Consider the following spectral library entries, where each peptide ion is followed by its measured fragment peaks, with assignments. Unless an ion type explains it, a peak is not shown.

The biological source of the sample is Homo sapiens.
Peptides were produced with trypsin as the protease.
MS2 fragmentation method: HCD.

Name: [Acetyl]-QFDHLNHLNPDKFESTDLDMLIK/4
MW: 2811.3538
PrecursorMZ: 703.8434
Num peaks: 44
104.053 26 Imm-M
110.071 41 Imm-H
120.081 45 Imm-F
129.102 64 y1-H2O
130.086 28 y1-NH3
143.082 18 a1
147.113 100 y1
201.123 16 internal DL-CO
229.118 11 internal DL
245.130 11 internal ML
260.196 34 y2
290.150 17 a2
341.181 16 internal PDK
459.200 24 b7-NH3++
467.713 17 b7++
504.321 11 y4
572.763 29 b9-NH3++
581.275 13 b9++
619.347 21 y5
678.803 9 b11-NH3++
687.317 11 b11++
699.338 23 prec-H2O++++
699.589 78 prec-NH3++++
699.838 80 prec-NH3++++ isotope
732.431 26 y6
742.351 8 b12-H2O++
770.349 27 b19+++
780.332 13 b6-NH3
797.351 14 b6
816.378 10 b13-NH3++
826.415 60 y14++
832.415 15 y21+++
847.457 32 y7
883.433 37 y15++
917.380 17 b7-NH3
934.414 22 b7
948.508 21 y8
1035.542 50 y9
1146.525 18 b19-NH3++
1155.031 16 b19++
1161.562 12 b9
1164.575 28 y10
1212.047 13 b20-NH3++
1311.636 18 y11
Confidence: confident

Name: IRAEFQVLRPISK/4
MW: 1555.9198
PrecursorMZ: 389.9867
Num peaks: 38
120.081 93 Imm-F
129.102 22 y1-H2O
130.086 15 y1-NH3
147.112 18 y1
173.092 3 internal AE-CO
183.149 5 internal PI-CO
201.087 2 internal AE
211.143 3 internal PI
216.133 7 y2-H2O
234.144 20 y2
235.639 6 b4++
253.165 25 b2-NH3
270.191 17 b2
276.133 5 internal FQ
300.695 5 y5++
313.234 3 a3
341.228 8 b3
357.187 6 internal RAE
357.235 34 y6++
369.259 6 internal VLR
406.770 53 y7++
442.275 24 a4
444.280 12 y4
461.793 10 y8-H2O++
462.286 52 y8-NH3++
470.270 100 b4
470.798 6 y8++
481.950 3 y12+++
482.286 4 y12+++ isotope
589.344 7 a5
599.329 5 b5-H2O
617.339 28 b5
695.456 3 y6-H2O
713.464 16 y6
717.401 3 a6
745.395 13 b6
812.528 4 y7
923.561 4 y8-NH3
Confidence: confident

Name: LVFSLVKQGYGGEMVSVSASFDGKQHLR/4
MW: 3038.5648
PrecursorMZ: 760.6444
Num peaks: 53
110.072 5 Imm-H
120.080 18 Imm-F
136.075 11 Imm-Y
159.112 4 internal VS-CO
173.128 5 internal SL-CO
175.118 10 y1
185.164 100 a2
187.107 5 internal VS
201.122 3 internal SL
207.112 5 internal FS-CO
213.159 42 b2
228.170 6 internal VK
235.107 6 internal FS
240.134 2 internal VSA-H2O
244.091 2 internal GGE
258.144 6 internal VSA
288.201 6 y2
300.191 2 internal SLV
330.180 22 internal FSL-H2O
348.191 7 internal FSL
369.720 6 y6++
419.263 2 a4
425.260 10 y3
429.248 5 b4-H2O
447.259 9 b4
542.332 4 b5-H2O
544.284 8 y9++
553.320 14 y4
579.801 3 y10++
623.315 19 y11++
672.848 10 y12++
716.367 30 y13++
738.435 35 y6
765.898 10 y14++
766.404 12 y14++ isotope
794.393 2 y22+++
794.727 5 y22+++ isotope
831.419 9 y15++
853.466 11 y7
943.141 6 y26+++
943.476 15 y26+++ isotope
952.959 14 y18++
1000.527 10 y8
1034.493 5 y19++
1034.997 6 y19++ isotope
1063.008 14 y20++
1087.562 21 y9
1118.519 11 y21-NH3++
1127.036 5 y21++
1158.596 9 y10
1191.078 3 y22++
1245.624 18 y11
1431.730 9 y13
Confidence: confident